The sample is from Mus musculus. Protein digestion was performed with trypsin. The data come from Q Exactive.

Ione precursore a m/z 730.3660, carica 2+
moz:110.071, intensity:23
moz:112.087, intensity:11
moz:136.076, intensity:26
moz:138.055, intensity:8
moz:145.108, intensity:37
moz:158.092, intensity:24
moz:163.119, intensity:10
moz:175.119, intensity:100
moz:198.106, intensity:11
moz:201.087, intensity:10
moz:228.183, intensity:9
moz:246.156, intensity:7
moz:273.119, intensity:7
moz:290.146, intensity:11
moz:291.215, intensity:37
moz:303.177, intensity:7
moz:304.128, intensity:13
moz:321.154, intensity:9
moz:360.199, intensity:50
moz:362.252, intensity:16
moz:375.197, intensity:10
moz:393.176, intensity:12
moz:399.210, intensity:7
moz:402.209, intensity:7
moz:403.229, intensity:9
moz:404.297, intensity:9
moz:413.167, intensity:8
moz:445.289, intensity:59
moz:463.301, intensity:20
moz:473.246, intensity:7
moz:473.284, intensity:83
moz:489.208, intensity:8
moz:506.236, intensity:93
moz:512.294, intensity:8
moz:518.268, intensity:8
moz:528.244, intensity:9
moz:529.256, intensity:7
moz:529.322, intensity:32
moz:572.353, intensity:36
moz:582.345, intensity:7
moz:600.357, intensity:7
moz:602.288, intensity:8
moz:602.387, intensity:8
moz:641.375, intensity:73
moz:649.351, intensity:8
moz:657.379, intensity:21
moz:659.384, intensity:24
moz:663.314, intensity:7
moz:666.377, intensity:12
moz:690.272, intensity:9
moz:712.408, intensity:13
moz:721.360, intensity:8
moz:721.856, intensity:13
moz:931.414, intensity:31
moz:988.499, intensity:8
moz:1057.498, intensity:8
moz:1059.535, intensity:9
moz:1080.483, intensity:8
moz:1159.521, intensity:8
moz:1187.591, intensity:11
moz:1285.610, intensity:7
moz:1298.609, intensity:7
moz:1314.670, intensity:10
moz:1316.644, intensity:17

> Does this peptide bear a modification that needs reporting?
Yes, the following: an iTRAQ 4-plex tag on the N-terminus.

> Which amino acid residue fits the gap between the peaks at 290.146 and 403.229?
A gap of 113.083 fits leucine or isoleucine (L/I), residue mass 113.084.

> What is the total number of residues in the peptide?
Residue count: 10.

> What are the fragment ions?
175.12 is y1; 145.11 is whole tag; 529.32 is b3; 931.41 is y7; 158.09 is y1-NH3; 110.07 is imm. H; 721.86 is precursor-NH3 2+; 666.38 is b4; 290.15 is y2; 112.09 is imm. R-NH3; 403.23 is y3; 1159.52 is y9; 1057.50 is b7; 721.36 is precursor-H2O 2+; 512.29 is b3-NH3; 649.35 is b4-NH3; 529.26 is b7 2+; 399.21 is b5 2+; 663.31 is y5; 273.12 is y2-NH3; 1285.61 is b9

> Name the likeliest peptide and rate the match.
[iTRAQ4plex]-RLDHMMEIDR
P(correct): 99%

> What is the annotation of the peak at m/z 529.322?
The m/z 529.322 peak is b3, meaning the first 3 residues (RLD), charge 1+.

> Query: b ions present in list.
b3, b4, b5, b7 and b9.

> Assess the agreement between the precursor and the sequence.
Calc. m/z 730.3669, error -1.3 ppm.

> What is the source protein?
Cilia- and flagella-associated protein 45 (Cfap45, Q9D9U9), residues 227 to 236.